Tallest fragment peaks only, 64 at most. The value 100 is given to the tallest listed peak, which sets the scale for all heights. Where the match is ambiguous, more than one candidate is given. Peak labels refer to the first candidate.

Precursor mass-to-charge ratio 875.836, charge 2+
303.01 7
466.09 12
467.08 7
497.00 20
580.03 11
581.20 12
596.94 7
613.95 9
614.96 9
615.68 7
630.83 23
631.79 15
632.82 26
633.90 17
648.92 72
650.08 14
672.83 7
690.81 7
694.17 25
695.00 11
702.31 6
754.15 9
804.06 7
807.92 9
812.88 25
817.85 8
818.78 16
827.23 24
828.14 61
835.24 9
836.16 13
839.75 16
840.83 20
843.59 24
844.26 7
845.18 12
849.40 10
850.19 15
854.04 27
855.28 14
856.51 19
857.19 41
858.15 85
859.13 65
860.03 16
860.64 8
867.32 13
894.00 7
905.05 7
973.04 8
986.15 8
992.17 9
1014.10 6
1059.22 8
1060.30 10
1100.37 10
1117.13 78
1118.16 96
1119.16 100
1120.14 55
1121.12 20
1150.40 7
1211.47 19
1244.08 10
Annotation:
303.01: y2
466.09: y3
694.17: y5
857.19: y6
1100.37: y8
754.15: y12 2+
695.00: y5 M+1
First choice: DEM[+15.9949]DGSNEYNNYQR
Posterior probability: 0.90
Close rivals: nothing close
PTMs: oxidation on M3 | Theoretical neutral mass: 1749.6537 Da | Cleavages seen: 6 of 13 | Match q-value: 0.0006 | Neutral mass: 1749.657 Da | Order taken from the database: D1-E2, M3-S6, N7-E8, Q13-R14

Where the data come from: Digestion was done with trypsin. Peptides were fragmented with CID. Fragment m/z values are accurate only to about 0.5.